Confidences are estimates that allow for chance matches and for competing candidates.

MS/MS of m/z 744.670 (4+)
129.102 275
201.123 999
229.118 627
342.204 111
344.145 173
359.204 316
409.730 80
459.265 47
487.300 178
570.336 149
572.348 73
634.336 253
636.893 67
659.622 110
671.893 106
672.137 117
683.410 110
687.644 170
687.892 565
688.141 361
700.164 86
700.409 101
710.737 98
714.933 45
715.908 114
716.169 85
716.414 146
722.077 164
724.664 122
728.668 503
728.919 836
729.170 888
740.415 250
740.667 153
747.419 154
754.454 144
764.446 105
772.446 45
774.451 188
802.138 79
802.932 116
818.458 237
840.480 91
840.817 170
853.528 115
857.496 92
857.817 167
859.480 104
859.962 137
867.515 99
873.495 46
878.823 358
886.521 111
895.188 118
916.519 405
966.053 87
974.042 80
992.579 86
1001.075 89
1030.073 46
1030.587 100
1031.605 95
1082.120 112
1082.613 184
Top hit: DLLDDLKSELTGKFEKLIVALM(ox)KPSR
Confidence: high, 99%
Formula: C133H227N33O41S
Calculated mass: 2974.6413 Da
Intensity explained: 67%
Bond coverage: 15 of 25
Residues the ladder does not order: S8-K13, F14-K16, P24-R26
Interpreted peaks: a2 (201.12) | prec-CH4SO++++ M+2 (729.17) | prec-CH4SO++++ M+1 (728.92) | b2 (229.12) | prec-CH4SO++++ (728.67) | y24+++ (916.52) | y23+++ (878.82) | y3 (359.20) | y5 (634.34) | prec-NH3++++ (740.42) | y7 (818.46) | y13++ (774.45) | y19++ M+1 (1082.61) | y4 (487.30) | LDD internal (344.15) | y22+++ M+1 (840.82) | y24++++ (687.64) | y6 (747.42) | prec-NH3++++ M+1 (740.67) | y5-CH4SO (570.34) | y7-CH4SO (754.45) | y8-CH4SO (853.53) | y25++++ (715.91) | y19++ (1082.12) | b3 (342.20) | y20+++ (764.45) | y22+++ (840.48) | y7++ (409.73) | y21+++ (802.14) | y10++ (572.35) | y8++ (459.27) | b18++ (1030.07)

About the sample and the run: Sample organism: Homo sapiens. The digest was prepared with trypsin. Tandem mass spectra were obtained by HCD.